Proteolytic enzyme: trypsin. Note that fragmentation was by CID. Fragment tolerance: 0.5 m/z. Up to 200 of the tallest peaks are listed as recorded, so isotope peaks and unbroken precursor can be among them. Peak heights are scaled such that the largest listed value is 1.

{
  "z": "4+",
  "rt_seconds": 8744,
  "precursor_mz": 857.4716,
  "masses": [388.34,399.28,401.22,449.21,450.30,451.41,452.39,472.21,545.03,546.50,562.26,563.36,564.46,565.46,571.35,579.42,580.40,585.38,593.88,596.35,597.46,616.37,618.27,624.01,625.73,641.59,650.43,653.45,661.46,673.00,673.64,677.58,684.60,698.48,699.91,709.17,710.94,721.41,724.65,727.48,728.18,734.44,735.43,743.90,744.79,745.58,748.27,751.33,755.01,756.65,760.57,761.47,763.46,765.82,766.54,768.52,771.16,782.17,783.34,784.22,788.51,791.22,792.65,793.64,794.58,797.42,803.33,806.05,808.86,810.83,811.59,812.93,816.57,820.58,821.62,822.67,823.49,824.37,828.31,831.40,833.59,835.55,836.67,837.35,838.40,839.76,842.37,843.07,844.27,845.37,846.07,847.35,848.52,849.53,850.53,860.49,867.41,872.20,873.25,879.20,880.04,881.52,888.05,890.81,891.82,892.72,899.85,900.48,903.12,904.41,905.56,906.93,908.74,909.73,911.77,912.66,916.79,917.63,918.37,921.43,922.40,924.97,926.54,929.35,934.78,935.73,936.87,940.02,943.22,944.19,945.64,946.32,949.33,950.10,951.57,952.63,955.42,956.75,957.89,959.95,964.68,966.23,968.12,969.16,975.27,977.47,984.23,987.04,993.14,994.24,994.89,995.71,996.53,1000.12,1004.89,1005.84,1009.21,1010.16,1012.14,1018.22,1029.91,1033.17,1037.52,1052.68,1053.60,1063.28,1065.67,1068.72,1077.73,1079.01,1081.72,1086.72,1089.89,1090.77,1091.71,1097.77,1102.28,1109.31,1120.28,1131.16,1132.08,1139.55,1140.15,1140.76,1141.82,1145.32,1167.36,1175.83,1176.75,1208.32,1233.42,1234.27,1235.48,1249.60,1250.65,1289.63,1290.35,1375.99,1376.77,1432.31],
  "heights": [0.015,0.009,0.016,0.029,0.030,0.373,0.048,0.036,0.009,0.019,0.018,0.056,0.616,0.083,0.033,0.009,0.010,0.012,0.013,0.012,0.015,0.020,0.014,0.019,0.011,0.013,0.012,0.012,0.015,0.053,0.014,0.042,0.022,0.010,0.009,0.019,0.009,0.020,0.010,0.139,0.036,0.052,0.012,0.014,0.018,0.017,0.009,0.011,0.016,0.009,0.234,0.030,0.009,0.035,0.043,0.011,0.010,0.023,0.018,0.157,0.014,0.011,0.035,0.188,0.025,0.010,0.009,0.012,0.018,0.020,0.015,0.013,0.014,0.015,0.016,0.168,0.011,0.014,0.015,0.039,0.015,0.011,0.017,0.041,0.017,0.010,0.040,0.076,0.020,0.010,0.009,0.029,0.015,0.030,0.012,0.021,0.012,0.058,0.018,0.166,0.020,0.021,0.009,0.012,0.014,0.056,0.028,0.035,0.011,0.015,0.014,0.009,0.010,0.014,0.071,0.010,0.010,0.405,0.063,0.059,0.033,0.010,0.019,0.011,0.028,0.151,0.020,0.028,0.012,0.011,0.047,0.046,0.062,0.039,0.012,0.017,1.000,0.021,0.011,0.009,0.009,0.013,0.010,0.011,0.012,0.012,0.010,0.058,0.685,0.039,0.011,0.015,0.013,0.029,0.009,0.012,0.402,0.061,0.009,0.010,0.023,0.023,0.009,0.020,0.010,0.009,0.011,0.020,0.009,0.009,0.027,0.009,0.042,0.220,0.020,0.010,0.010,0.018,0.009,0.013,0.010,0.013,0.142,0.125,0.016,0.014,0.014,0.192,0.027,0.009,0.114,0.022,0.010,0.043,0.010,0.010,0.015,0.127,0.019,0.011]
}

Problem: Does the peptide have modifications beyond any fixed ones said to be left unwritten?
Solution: Yes, this peptide carries a TMTpro tag on the N-terminus, a TMTpro tag on K10 and a TMTpro tag on K23.

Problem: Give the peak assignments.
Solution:
451.41 y1 +K(tmtpro)
564.46 y2 +L
677.58 y3 +I
792.65 y4 +D
849.53 y5 +G
760.57 b4
934.78 b6 +SS
935.73 b12++
1009.21 b13++ +F
1090.77 b14++ +Y
1140.15 b15++ +V
1175.83 b16++ +A
1233.42 b17++ +D
1375.99 b20++ +LGD
452.39 y1 isotope
565.46 y2 isotope
761.47 b4 isotope
850.53 y5 isotope

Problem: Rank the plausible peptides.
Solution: (tmtpro)-INEVSSSDDK(tmtpro)DAFYVADLGDILK(tmtpro) (confidence 99%)